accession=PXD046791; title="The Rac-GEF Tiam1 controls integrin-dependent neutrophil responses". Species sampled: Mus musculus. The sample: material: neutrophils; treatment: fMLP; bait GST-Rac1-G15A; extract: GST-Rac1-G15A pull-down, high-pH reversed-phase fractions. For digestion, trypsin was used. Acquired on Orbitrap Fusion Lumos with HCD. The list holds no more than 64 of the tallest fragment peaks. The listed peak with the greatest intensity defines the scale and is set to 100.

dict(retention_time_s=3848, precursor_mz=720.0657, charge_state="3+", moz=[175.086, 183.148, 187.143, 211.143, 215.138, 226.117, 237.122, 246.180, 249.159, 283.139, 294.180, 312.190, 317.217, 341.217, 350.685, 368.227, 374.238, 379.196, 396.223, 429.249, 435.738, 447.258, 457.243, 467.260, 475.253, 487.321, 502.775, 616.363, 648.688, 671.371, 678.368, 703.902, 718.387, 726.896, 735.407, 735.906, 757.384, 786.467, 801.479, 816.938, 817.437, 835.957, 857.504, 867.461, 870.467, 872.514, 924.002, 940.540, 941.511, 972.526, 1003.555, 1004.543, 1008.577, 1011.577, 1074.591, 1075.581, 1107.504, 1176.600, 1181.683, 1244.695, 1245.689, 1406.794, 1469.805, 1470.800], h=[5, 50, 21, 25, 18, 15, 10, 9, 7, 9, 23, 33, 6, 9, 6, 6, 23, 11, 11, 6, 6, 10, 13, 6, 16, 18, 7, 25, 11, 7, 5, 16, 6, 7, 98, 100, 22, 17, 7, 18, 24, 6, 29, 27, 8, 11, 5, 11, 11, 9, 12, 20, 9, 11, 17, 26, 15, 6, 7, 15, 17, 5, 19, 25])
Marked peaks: 246.180 [y2 +VK]; 317.217 [y3 +A]; 374.238 [y4 +G]; 487.321 [y5 +I]; 616.363 [y6 +E]; 801.479 [y7 +K(+57.02)]; 872.514 [y8 +A]; 1003.555 [y9 +M]; 1074.591 [y10 +A]; 1244.695 [y12 +GL]; 1469.805 [y14 +PQ]; 735.407 [y14^2]; 816.938 [y15^2 +Y]; 867.461 [y16^2 +T]; 924.002 [y17^2 +I]; 972.526 [y18^2 +P]; 648.688 [y18^3]; 215.138 [b2 +LT]; 312.190 [b3 +P]; 678.368 [y13-17^2]; 726.896 [y14-17^2]; 294.180 [b3-18]; 671.371 [b6-18]; 187.143 [a2]; 183.148 [PI-28 internal]; 211.143 [PI internal]; 226.117 [PQ internal]; 283.139 [PQG internal]; 341.217 [IGAV internal]; 396.223 [PQGL internal]; 467.260 [PQGLA internal]; 475.253 [PITY internal]; 735.906 [y14^2 isotope]; 817.437 [y15^2 isotope]; 1245.689 [y12 isotope]; 1470.800 [y14 isotope]
Putative peptide: LTPITYPQGLAMAK(+57.02)EIGAVK
Assignment confidence: high
Mods: carbamidomethylation on K14 | Matched intensity: 71% | Protein match: Ras-related C3 botulinum toxin substrate 1 (Rac1, P63001) | Species: Mus musculus | Stretches of unproven order: L1-T2, P7-Q8, G9-L10, V19-K20